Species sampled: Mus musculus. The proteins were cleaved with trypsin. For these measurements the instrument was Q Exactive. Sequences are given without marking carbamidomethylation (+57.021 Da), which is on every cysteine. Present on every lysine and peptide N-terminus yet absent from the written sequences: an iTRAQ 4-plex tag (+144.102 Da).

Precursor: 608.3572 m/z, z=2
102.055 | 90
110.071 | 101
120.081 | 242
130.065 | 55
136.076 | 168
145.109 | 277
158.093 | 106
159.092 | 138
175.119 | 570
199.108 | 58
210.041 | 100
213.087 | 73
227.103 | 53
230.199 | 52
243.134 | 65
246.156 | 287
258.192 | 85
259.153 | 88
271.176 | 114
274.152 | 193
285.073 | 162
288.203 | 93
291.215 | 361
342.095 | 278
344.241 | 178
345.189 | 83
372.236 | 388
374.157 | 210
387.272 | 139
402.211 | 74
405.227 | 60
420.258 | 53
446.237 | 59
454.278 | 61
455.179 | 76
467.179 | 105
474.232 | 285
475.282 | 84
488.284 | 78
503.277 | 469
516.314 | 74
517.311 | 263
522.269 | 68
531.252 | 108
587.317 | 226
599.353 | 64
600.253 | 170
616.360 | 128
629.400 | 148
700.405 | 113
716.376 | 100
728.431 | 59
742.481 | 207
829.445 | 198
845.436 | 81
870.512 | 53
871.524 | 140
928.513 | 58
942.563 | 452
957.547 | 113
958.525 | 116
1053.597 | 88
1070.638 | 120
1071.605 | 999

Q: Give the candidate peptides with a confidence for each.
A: EAEILEVLR (almost certain, 99%)

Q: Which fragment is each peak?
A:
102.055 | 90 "imm(E)"
110.071 | 101 "none"
120.081 | 242 "none"
130.065 | 55 "none"
136.076 | 168 "none"
145.109 | 277 "tag ion"
158.093 | 106 "y1-NH3"
159.092 | 138 "none"
175.119 | 570 "y1"
199.108 | 58 "none"
210.041 | 100 "none"
213.087 | 73 "none"
227.103 | 53 "none"
230.199 | 52 "none"
243.134 | 65 "none"
246.156 | 287 "a1"
258.192 | 85 "none"
259.153 | 88 "none"
271.176 | 114 "y2-NH3"
274.152 | 193 "b1"
285.073 | 162 "none"
288.203 | 93 "y2"
291.215 | 361 "none"
342.095 | 278 "none"
344.241 | 178 "none"
345.189 | 83 "b2"
372.236 | 388 "none"
374.157 | 210 "none"
387.272 | 139 "y3"
402.211 | 74 "none"
405.227 | 60 "none"
420.258 | 53 "none"
446.237 | 59 "a3"
454.278 | 61 "none"
455.179 | 76 "none"
467.179 | 105 "none"
474.232 | 285 "b3"
475.282 | 84 "none"
488.284 | 78 "none"
503.277 | 469 "none"
516.314 | 74 "y4"
517.311 | 263 "none"
522.269 | 68 "none"
531.252 | 108 "none"
587.317 | 226 "b4"
599.353 | 64 "parent-H2O++"
600.253 | 170 "none"
616.360 | 128 "none"
629.400 | 148 "y5"
700.405 | 113 "b5"
716.376 | 100 "none"
728.431 | 59 "none"
742.481 | 207 "y6"
829.445 | 198 "b6"
845.436 | 81 "none"
870.512 | 53 "none"
871.524 | 140 "y7"
928.513 | 58 "b7"
942.563 | 452 "y8"
957.547 | 113 "none"
958.525 | 116 "none"
1053.597 | 88 "none"
1070.638 | 120 "none"
1071.605 | 999 "none"